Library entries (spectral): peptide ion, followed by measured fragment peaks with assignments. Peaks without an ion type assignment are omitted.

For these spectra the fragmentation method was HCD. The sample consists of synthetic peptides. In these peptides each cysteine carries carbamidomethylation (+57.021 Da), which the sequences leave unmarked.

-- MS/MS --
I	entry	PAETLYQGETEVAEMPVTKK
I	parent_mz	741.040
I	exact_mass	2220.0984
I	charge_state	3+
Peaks
(102.055,18.23) = E immonium;(129.102,100.00) = y1-H2O;(130.086,24.08) = y1-NH3;(136.076,72.27) = Y immonium;(141.102,29.27) = a2;(147.113,28.74) = y1;(169.097,27.34) = b2;(169.133,23.67) = int. PV-CO;
(171.112,16.69) = int. VA;(187.144,16.38) = int. TL-CO;(197.128,24.85) = int. PV;(201.088,21.08) = int. AE;(201.123,21.51) = int. VT;(203.102,13.33) = int. ET-CO;(213.086,19.85) = int. ET-H2O;(215.139,23.13) = int. TL;
(230.150,45.70) = int. TK;(231.097,20.06) = int. ET;(298.138,35.99) = b3;(298.176,21.70) = int. PVT;(300.156,14.89) = int. EVA;(376.255,31.69) = y3;(381.180,21.07) = b4-H2O;(399.184,20.10) = b4;
(426.273,13.64) = int. PVTK;(494.259,19.26) = b5-H2O;(512.273,23.24) = b5;(572.377,61.72) = y5;(675.333,13.68) = b6;(703.414,19.76) = y6;(903.496,31.37) = y8
Certainty: 99%